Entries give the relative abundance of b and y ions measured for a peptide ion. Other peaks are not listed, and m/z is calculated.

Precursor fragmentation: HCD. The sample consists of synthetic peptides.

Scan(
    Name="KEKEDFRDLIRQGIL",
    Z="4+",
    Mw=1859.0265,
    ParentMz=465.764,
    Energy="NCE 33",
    ions=[
    (132.102,92,"y1"),
    (245.186,3,"y2"),
    (258.145,5,"b2"),
    (315.658,1,"b5^2"),
    (350.173,1,"b8^3"),
    (387.868,1,"b9^3"),
    (477.597,2,"b11^3"),
    (515.282,3,"b4"),
    (520.283,4,"b12^3"),
    (524.757,4,"b8^2"),
    (539.290,100,"b13^3"),
    (576.985,48,"b14^3"),
    (577.984,4,"y14^3"),
    (581.299,4,"b9^2"),
    (586.367,4,"y5"),
    (615.870,5,"y10^2"),
    (630.309,36,"b5"),
    (637.841,1,"b10^2"),
    (673.383,3,"y11^2"),
    (715.891,2,"b11^2"),
    (737.904,2,"y12^2"),
    (808.431,6,"b13^2")
]
)

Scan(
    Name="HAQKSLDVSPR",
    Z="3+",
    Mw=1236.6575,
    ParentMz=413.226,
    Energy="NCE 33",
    ions=[
    (175.119,67,"y1"),
    (209.103,37,"b2"),
    (233.132,13,"b4^2"),
    (272.172,43,"y2"),
    (276.648,17,"b5^2"),
    (337.162,15,"b3"),
    (359.204,38,"y3"),
    (458.272,82,"y4"),
    (573.299,100,"y5"),
    (686.383,26,"y6"),
    (773.415,29,"y7")
]
)

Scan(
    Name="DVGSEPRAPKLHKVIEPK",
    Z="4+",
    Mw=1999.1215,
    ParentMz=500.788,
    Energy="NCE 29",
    ions=[
    (147.113,3,"y1"),
    (187.108,52,"y3^2"),
    (215.103,7,"b2"),
    (244.166,15,"y2"),
    (373.208,1,"y3"),
    (425.761,3,"y7^2"),
    (482.303,1,"y8^2"),
    (486.292,1,"y4"),
    (504.984,5,"y13^3"),
    (547.998,1,"y14^3"),
    (577.009,4,"y15^3"),
    (585.361,3,"y5"),
    (594.877,1,"y10^2"),
    (596.016,100,"y16^3"),
    (629.039,1,"y17^3"),
    (713.456,2,"y6"),
    (756.972,1,"y13^2"),
    (850.515,1,"y7")
]
)

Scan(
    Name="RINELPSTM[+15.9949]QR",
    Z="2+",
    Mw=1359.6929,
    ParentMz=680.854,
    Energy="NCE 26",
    ions=[
    (175.119,34,"y1"),
    (303.178,8,"y2"),
    (513.278,77,"b4"),
    (626.362,100,"b5"),
    (735.345,36,"y6"),
    (848.429,48,"y7"),
    (911.495,18,"b8"),
    (1058.530,22,"b9"),
    (1091.515,11,"y9"),
    (1186.589,18,"b10"),
    (1204.599,24,"y10")
]
)

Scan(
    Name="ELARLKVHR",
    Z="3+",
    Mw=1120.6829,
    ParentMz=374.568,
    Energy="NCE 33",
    ions=[
    (156.593,6,"y2^2"),
    (175.119,100,"y1"),
    (206.127,6,"y3^2"),
    (312.178,25,"y2"),
    (411.246,21,"y3"),
    (440.285,30,"y7^2"),
    (496.827,12,"y8^2"),
    (539.341,8,"y4")
]
)

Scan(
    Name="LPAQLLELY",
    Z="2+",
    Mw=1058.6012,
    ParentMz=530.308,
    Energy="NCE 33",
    ions=[
    (182.081,100,"y1"),
    (295.165,26,"y2"),
    (410.240,30,"b4"),
    (523.324,36,"b5"),
    (636.408,10,"b6"),
    (765.451,52,"b7"),
    (878.535,9,"b8")
]
)

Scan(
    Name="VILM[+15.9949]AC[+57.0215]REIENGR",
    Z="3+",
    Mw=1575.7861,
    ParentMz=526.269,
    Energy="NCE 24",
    ions=[
    (175.119,1,"y1"),
    (213.160,13,"b2"),
    (326.244,2,"b3"),
    (346.183,1,"y3"),
    (430.728,1,"b7^2"),
    (437.230,1,"y7^2"),
    (473.279,1,"b4"),
    (475.226,3,"y4"),
    (495.249,1,"b8^2"),
    (517.246,3,"y8^2"),
    (551.791,1,"b9^2"),
    (552.764,9,"y9^2"),
    (588.310,1,"y5"),
    (616.312,1,"b10^2"),
    (626.282,18,"y10^2"),
    (673.334,3,"b11^2"),
    (682.824,100,"y11^2"),
    (717.353,1,"y6"),
    (739.366,12,"y12^2"),
    (989.491,1,"b8")
]
)

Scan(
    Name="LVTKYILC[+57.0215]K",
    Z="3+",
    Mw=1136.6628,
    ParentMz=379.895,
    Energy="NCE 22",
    ions=[
    (147.113,3,"y1"),
    (210.617,1,"y3^2"),
    (213.160,12,"b2"),
    (221.655,1,"b4^2"),
    (267.159,1,"y4^2"),
    (303.186,1,"b5^2"),
    (307.143,8,"y2"),
    (314.207,1,"b3"),
    (348.691,1,"y5^2"),
    (412.739,11,"y6^2"),
    (420.228,15,"y3"),
    (442.302,1,"b4"),
    (463.262,100,"y7^2"),
    (512.797,64,"y8^2"),
    (533.312,9,"y4"),
    (605.366,3,"b5"),
    (696.375,36,"y5"),
    (718.450,2,"b6"),
    (824.470,5,"y6"),
    (925.518,2,"y7")
]
)

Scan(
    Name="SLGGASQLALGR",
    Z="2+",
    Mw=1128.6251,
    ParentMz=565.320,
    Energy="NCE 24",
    ions=[
    (175.119,3,"y1"),
    (201.123,41,"b2"),
    (232.140,20,"y2"),
    (258.145,8,"b3"),
    (315.166,5,"b4"),
    (329.206,1,"y6^2"),
    (345.224,14,"y3"),
    (372.722,2,"y7^2"),
    (386.203,10,"b5"),
    (408.240,1,"y8^2"),
    (416.262,21,"y4"),
    (436.751,1,"y9^2"),
    (465.262,29,"y10^2"),
    (473.235,2,"b6"),
    (521.804,8,"y11^2"),
    (529.346,18,"y5"),
    (601.294,2,"b7"),
    (657.404,14,"y6"),
    (714.378,4,"b8"),
    (744.436,38,"y7"),
    (785.415,3,"b9"),
    (815.473,10,"y8"),
    (872.495,14,"y9"),
    (898.499,3,"b10"),
    (929.516,100,"y10"),
    (955.521,1,"b11")
]
)

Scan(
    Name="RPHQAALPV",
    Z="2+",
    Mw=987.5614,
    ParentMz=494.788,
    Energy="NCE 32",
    ions=[
    (118.086,1,"y1"),
    (215.139,100,"y2"),
    (254.161,6,"b2"),
    (260.143,3,"b4^2"),
    (295.662,15,"b5^2"),
    (328.223,3,"y3"),
    (331.180,21,"b6^2"),
    (387.722,4,"b7^2"),
    (391.220,1,"b3"),
    (436.248,1,"b8^2"),
    (519.279,1,"b4"),
    (590.316,3,"b5"),
    (661.353,24,"b6"),
    (774.437,68,"b7")
]
)

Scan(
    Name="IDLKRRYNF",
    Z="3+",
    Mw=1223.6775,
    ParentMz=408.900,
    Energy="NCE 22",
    ions=[
    (166.086,2,"y1"),
    (229.118,8,"b2"),
    (280.129,1,"y2"),
    (313.703,1,"b5^2"),
    (342.202,1,"b3"),
    (378.201,1,"y5^2"),
    (391.753,1,"b6^2"),
    (442.248,3,"y6^2"),
    (443.193,1,"y3"),
    (473.285,1,"b7^2"),
    (498.791,37,"y7^2"),
    (530.307,4,"b8^2"),
    (556.304,100,"y8^2"),
    (599.294,1,"y4")
]
)

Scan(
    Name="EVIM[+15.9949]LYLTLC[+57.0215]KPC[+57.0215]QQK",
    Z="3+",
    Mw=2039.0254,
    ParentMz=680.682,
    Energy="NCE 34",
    ions=[
    (138.089,2,"y2^2"),
    (147.113,35,"y1"),
    (229.118,29,"b2"),
    (275.171,4,"y2"),
    (342.202,5,"b3"),
    (403.230,8,"y3"),
    (474.723,10,"y7^2"),
    (489.238,7,"b4"),
    (531.265,11,"y8^2"),
    (563.261,9,"y4"),
    (581.789,19,"y9^2"),
    (638.331,23,"y10^2"),
    (660.313,100,"y5"),
    (719.863,26,"y11^2"),
    (776.405,18,"y12^2"),
    (788.408,23,"y6"),
    (849.922,11,"y13^2"),
    (906.464,7,"y14^2"),
    (948.439,33,"y7"),
    (1061.523,27,"y8"),
    (1162.571,31,"y9"),
    (1275.655,16,"y10")
]
)

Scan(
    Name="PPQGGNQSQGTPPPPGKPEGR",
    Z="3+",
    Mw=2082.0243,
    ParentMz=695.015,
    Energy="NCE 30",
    ions=[
    (232.140,4,"y2"),
    (370.706,4,"y7^2"),
    (419.233,21,"y8^2"),
    (458.236,4,"y4"),
    (467.759,22,"y9^2"),
    (516.285,100,"y10^2"),
    (551.257,3,"b6"),
    (679.316,5,"b7"),
    (740.405,6,"y7"),
    (766.348,5,"b8"),
    (837.458,24,"y8"),
    (894.406,4,"b9"),
    (934.510,23,"y9"),
    (951.428,4,"b10"),
    (1031.563,25,"y10"),
    (1052.476,28,"b11")
]
)

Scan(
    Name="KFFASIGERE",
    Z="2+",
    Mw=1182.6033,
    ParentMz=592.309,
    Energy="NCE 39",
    ions=[
    (148.060,5,"y1"),
    (276.171,11,"b2"),
    (304.162,16,"y2"),
    (423.239,4,"b3"),
    (433.204,2,"y3"),
    (490.226,20,"y4"),
    (494.276,3,"b4"),
    (581.308,1,"b5"),
    (603.310,14,"y5"),
    (690.342,40,"y6"),
    (761.379,58,"y7"),
    (908.447,100,"y8"),
    (1055.516,59,"y9")
]
)